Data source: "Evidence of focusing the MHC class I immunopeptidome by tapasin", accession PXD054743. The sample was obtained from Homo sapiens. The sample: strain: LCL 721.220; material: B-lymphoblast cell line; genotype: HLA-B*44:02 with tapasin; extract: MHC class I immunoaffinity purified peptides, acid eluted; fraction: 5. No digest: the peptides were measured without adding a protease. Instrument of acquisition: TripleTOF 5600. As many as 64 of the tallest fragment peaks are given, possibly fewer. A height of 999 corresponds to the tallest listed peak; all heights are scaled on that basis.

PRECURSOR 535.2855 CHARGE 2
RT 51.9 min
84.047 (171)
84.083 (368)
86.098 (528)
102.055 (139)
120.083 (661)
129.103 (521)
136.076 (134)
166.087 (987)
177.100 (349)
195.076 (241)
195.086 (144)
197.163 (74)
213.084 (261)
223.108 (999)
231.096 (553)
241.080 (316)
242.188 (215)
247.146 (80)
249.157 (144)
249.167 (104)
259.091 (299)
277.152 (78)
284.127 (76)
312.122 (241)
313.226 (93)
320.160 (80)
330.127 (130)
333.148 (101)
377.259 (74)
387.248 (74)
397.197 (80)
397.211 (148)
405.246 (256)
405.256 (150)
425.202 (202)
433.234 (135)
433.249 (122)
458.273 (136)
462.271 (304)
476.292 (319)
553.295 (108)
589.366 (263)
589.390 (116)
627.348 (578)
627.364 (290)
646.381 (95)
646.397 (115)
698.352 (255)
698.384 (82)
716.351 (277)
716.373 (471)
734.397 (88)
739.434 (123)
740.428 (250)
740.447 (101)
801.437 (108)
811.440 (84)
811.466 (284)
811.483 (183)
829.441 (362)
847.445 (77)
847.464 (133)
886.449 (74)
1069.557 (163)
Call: EEALKYIGF
Reliability: 99%
Modifications: none
Monoisotopic mass: 1068.5492 Da
Precursor error: +6.8 ppm
Intensity explained: 54%
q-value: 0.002
Protein match: Intraflagellar transport protein 57 homolog (IFT57, Q9NWB7)
Taxon: Homo sapiens
Neutral mass: 1068.556 Da
Order not fixed by the main ion series: K5-I7
Fragment matches:
m/z 166.087: y1 +F
m/z 223.108: y2 +G
m/z 627.348: y5 +KYI
m/z 740.428: y6 +L
m/z 811.466: y7 +A
m/z 259.091: b2 +EE
m/z 330.127: b3 +A
m/z 847.464: b7
m/z 241.080: b2-H2O
m/z 312.122: b3-H2O
m/z 425.202: b4-H2O
m/z 553.295: b5-H2O
m/z 277.152: b5-H2O(2+)
m/z 716.351: b6-H2O
m/z 829.441: b7-H2O
m/z 102.055: a1
m/z 231.096: a2
m/z 1069.557: precursor
m/z 405.246: internal-LKY
m/z 462.271: internal-KYIG
m/z 86.098: L/I immonium
m/z 120.083: F immonium
m/z 136.076: Y immonium